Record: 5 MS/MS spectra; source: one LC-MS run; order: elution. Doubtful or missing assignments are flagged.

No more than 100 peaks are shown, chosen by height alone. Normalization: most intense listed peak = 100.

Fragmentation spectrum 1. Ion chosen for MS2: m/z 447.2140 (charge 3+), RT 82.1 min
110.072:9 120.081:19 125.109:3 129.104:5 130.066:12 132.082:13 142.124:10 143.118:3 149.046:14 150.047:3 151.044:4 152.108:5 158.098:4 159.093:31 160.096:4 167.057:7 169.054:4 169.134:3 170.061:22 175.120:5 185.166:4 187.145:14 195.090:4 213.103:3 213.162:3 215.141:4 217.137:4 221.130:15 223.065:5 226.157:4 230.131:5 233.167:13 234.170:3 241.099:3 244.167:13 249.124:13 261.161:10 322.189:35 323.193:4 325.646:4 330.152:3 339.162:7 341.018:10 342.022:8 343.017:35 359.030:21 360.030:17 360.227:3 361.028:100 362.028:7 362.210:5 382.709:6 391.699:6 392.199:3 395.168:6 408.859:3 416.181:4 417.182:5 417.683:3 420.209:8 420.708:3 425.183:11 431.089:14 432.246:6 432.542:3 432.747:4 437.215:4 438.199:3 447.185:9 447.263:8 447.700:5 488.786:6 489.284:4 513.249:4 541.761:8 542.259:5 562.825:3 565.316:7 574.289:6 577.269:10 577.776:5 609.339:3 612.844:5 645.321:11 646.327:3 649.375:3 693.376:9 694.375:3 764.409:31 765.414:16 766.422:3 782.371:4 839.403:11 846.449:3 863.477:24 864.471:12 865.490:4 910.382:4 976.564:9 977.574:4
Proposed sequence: WAGWGHASENPK, probability 99%
Mods: none
Monoisotopic mass: 1338.6105 Da
Backbone bonds with an ion: 8 of 11
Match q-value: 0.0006
Ion assignments: 110.07: H immonium | 129.10: y1-18 | 159.09: W immonium | 160.10: W immonium 13C | 226.16: y2-18 | 230.13: a2 | 244.17: y2 | 391.70: y7^2 | 392.20: y7^2 13C | 420.21: y8^2 | 420.71: y8^2 13C | 513.25: y9^2 | 541.76: y10^2 | 542.26: y10^2 13C | 574.29: y5 | 577.27: y11^2 | 577.78: y11^2 13C | 645.32: y6 | 646.33: y6 13C | 782.37: y7 | 839.40: y8

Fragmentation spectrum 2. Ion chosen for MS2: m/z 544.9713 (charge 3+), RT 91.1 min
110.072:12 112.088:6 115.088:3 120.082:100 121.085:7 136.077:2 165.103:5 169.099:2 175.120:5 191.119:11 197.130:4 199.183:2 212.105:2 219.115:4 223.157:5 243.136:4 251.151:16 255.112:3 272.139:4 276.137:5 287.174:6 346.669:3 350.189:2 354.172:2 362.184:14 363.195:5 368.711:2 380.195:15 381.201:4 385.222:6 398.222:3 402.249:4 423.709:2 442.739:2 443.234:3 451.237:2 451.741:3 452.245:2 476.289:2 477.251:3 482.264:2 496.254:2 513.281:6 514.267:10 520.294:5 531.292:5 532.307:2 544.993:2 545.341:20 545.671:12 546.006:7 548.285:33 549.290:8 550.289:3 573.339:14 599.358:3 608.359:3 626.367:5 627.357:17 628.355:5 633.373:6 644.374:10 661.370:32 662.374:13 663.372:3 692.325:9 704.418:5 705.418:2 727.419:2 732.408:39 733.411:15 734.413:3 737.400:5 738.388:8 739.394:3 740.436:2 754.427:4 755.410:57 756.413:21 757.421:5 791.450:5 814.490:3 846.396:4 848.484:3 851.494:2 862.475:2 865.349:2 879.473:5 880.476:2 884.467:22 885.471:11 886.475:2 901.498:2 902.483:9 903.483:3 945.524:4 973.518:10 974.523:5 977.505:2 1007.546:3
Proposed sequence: HLEPALAFQLE(-h2o)LNR, probability 70%
Ion assignments: 110.07: H immonium | 112.09: R-17 immonium | 120.08: F immonium | 121.09: F immonium 13C | 169.10: PA internal | 175.12: y1 | 191.12: AF-28 internal | 219.12: AF internal | 223.16: a2 | 243.14: LE internal | 251.15: b2 | 272.14: y2-17 | 276.14: FQ internal | 362.18: b3-18 | 368.71: y6-18^2 | 380.20: b3 | 381.20: b3 13C | 385.22: y3-17 | 402.25: y3 | 442.74: y7-17^2 | 477.25: b4 | 496.25: y4-17 | 513.28: y4 | 520.29: a5 | 548.29: b5 | 549.29: b5 13C | 550.29: b5 13C2 | 608.36: y5-18 | 626.37: y5 | 627.36: y11^2 | 633.37: a6 | 661.37: b6 | 662.37: b6 13C | 663.37: b6 13C2 | 704.42: a7 | 705.42: a7 13C | 732.41: b7 | 733.41: b7 13C | 734.41: b7 13C2 | 737.40: y6-17 | 754.43: y6 | 879.47: b8 | 880.48: b8 13C | 884.47: y7-17 | 885.47: y7-17 13C | 886.48: y7-17 13C2 | 901.50: y7 | 1007.55: b9

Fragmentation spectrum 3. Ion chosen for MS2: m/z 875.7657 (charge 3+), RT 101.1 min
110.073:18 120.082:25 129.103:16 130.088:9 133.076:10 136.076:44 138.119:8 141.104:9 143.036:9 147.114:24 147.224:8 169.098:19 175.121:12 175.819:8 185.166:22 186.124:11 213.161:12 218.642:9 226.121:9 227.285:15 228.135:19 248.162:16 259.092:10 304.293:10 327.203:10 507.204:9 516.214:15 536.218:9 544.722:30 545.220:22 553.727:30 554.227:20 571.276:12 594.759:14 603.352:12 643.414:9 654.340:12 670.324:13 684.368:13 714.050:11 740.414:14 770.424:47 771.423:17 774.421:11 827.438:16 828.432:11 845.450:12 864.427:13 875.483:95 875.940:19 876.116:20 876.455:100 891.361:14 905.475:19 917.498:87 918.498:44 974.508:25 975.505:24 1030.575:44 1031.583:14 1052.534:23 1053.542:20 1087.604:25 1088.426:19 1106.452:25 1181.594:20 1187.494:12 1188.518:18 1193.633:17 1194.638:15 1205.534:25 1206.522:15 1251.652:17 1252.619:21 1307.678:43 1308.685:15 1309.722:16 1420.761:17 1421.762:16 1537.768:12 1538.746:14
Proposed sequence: EENK(cam)SDMNTVLNYIFSHAQVTK, probability 30% / EENKSD(cam)MNTVLNYIFSHAQVTK, probability 25% / EENKSDM(cam)NTVLNYIFSHAQVTK, probability 10%
Ion assignments (top candidate): 110.07: H immonium | 120.08: F immonium | 129.10: y1-18 | 130.09: y1-17 | 136.08: Y immonium | 147.11: y1 | 185.17: VL-28 internal | 213.16: VL internal | 228.14: LN internal | 248.16: y2 | 259.09: b2 | 327.20: VLN internal | 544.72: b9-18^2 | 545.22: b9-18^2 13C | 553.73: b9^2 | 554.23: b9^2 13C | 594.76: b10-17^2 | 654.34: y11^2 | 770.42: y7 | 771.42: y7 13C | 891.36: b7 | 917.50: y8 | 918.50: y8 13C | 1030.58: y9 | 1031.58: y9 13C | 1088.43: b9-18 | 1106.45: b9 | 1187.49: b10-18 | 1193.63: y10 | 1194.64: y10 13C | 1205.53: b10 | 1307.68: y11 | 1308.69: y11 13C | 1420.76: y12 | 1421.76: y12 13C

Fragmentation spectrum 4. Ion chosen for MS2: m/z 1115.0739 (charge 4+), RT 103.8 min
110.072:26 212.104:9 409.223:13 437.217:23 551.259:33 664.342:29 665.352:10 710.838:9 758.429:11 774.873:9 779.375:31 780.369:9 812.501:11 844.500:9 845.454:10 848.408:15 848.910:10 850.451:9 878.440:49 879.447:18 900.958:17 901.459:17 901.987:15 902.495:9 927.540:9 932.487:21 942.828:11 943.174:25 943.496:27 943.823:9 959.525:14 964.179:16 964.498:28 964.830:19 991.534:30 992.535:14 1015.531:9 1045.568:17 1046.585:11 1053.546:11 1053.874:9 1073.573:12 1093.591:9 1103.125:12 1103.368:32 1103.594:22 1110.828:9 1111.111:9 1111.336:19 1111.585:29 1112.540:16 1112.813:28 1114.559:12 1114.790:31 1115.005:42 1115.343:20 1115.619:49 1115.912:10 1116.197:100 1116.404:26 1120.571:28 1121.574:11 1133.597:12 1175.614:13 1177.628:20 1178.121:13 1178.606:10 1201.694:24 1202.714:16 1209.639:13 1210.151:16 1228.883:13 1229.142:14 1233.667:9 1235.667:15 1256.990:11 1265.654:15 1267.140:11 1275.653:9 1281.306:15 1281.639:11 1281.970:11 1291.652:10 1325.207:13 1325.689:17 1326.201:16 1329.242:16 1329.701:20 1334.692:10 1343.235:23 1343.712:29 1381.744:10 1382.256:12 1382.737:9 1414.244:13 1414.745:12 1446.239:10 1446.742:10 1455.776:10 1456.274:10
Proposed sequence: LGEHNIDVLEGNEQFINAAKIITHPNFNGNTLD(-h2o)NDIMLIK, probability 20% / LGEHNIDVLEGNEQFINAAKIITHPNFNGNTLDND(-h2o)IMLIK, probability 20%
Ion assignments (top candidate): 110.07: H immonium | 409.22: a4 | 437.22: b4 | 551.26: b5 | 664.34: b6 | 710.84: b13^2 | 774.87: b14^2 | 779.38: b7 | 848.41: b15^2 | 848.91: b15^2 13C | 850.45: a8 | 878.44: b8 | 879.45: b8 13C | 900.96: y16^2 | 901.46: y16^2 13C | 943.50: y8 | 991.53: b9 | 992.54: b9 13C | 1110.83: parent-17^4 | 1120.57: b10 | 1121.57: b10 13C | 1291.65: b12 | 1325.21: y24^2 | 1381.74: y25^2 | 1382.26: y25^2 13C

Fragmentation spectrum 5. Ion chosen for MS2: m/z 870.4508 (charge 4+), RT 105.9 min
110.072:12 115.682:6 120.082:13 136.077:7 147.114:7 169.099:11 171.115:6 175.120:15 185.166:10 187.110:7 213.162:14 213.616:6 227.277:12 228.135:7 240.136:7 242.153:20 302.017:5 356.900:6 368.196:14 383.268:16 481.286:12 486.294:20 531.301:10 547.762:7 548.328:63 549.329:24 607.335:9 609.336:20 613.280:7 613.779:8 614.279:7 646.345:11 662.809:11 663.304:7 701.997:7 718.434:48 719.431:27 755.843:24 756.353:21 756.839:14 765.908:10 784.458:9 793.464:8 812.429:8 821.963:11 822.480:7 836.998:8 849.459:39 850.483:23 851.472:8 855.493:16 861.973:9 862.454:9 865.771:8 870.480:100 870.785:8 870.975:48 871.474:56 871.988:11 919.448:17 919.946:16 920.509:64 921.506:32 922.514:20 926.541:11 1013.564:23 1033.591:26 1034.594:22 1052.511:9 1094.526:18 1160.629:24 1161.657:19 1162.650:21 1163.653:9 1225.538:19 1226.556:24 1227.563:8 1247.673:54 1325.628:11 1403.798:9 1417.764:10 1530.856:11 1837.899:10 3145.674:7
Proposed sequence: LQVEHPC(cam)TEMVADVNLPAAQ(deam)LQIAMGIPLYR, probability 60% / LQVEHPC(cam)TEMVADVNLPAAQLQ(deam)IAMGIPLYR, probability 15% / LQVEHPC(cam)TEMVADVNLPAAQLQIAMGIPLYR as its M+1 isotope, probability 10%
Source protein: Acetyl-CoA carboxylase 1 (ACACA, Q13085)
Location: 442-472
Ion assignments (top candidate): 110.07: H immonium | 136.08: Y immonium | 169.10: PA internal | 171.12: VA internal | 175.12: y1 | 228.14: QV internal | 240.14: PAA internal | 242.15: b2 | 531.30: y4-17 | 547.76: b9^2 | 548.33: y4 | 549.33: y4 13C | 607.34: b5 | 613.28: b10^2 | 613.78: b10^2 13C | 614.28: b10^2 13C2 | 662.81: b11^2 | 718.43: y6 | 755.84: b13^2 | 821.96: y15^2 | 849.46: y7 | 920.51: y8 | 921.51: y8 13C | 922.51: y8 13C2 | 1033.59: y9 | 1034.59: y9 13C | 1094.53: b20-17^2 | 1161.66: y10 | 1162.65: y10 13C | 1163.65: y10 13C2 | 1225.54: b10 | 1403.80: y12

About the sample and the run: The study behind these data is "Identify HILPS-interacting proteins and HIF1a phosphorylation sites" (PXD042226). Sample source (organism): Homo sapiens. The study investigates how the hypoxia-induced long non-coding RNA HILPS promotes cell survival under hypoxia. Proteins bound to biotinylated sense HILPS RNA were compared with an antisense RNA control by pull-down and mass spectrometry. In a separate experiment, in vitro kinase reactions of recombinant GST-HIF1a with active PLK1 (T210D) or kinase-dead PLK1 (K82R) were analysed to map HIF1a phosphorylation sites. Sample conditions: material: RNA pull-down eluate; treatment: bait: biotinylated antisense HILPS RNA (control). Proteolytic enzyme: trypsin. These are HCD spectra acquired on Q Exactive.